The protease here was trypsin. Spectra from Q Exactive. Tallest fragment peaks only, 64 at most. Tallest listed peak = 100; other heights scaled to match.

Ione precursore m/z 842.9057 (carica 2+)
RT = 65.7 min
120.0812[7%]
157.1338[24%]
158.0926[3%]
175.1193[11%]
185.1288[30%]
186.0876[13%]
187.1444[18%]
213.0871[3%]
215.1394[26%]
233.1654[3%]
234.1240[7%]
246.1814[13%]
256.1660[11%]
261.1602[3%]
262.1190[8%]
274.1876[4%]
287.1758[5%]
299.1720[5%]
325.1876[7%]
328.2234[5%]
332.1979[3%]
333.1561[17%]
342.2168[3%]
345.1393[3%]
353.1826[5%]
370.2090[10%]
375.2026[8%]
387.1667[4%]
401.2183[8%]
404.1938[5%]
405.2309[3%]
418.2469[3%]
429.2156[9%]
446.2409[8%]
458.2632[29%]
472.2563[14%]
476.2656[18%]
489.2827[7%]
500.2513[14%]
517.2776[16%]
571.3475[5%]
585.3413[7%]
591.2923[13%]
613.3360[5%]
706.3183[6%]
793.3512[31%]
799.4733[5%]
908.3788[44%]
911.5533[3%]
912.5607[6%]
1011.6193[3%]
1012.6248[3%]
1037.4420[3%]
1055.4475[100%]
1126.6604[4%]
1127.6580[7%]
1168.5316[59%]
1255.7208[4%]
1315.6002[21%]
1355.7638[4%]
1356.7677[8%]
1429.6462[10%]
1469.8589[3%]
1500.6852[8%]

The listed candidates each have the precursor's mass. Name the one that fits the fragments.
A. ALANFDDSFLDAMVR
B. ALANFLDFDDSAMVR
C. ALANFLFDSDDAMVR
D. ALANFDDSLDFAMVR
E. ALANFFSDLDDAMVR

Candidate C: ALANFLFDSDDAMVR. b and y ions matched in the spectrum: 13 for A, 14 for B, 17 for C, 12 for D and 14 for E.

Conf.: high
Annotated peaks: 120.0812: imm. F; 157.1338: a2; 158.0926: y1-17; 175.1193: y1; 185.1288: b2; 186.0876: internal AN; 233.1654: internal FL-28; 234.1240: internal NF-28; 256.1660: b3; 261.1602: internal FL; 262.1190: internal NF; 274.1876: y2; 299.1720: internal LAN; 333.1561: internal ANF; 342.2168: a4; 353.1826: b4-17; 370.2090: b4; 375.2026: internal NFL; 405.2309: y3; 446.2409: internal LANF; 476.2656: y4; 489.2827: a5; 500.2513: b5-17; 517.2776: b5; 591.2923: y5; 613.3360: b6-17; 706.3183: y6; 793.3512: y7; 908.3788: y8; 1037.4420: y9-18; 1055.4475: y9; 1168.5316: y10; 1315.6002: y11; 1429.6462: y12; 1500.6852: y13
Probably co-isolated: TLLTQDVIQVIPDVK (2+, m/z 841.49): 215.1394: b2; 246.1814: y2; 328.2234: b3; 458.2632: y4; 571.3475: y5; 911.5533: y8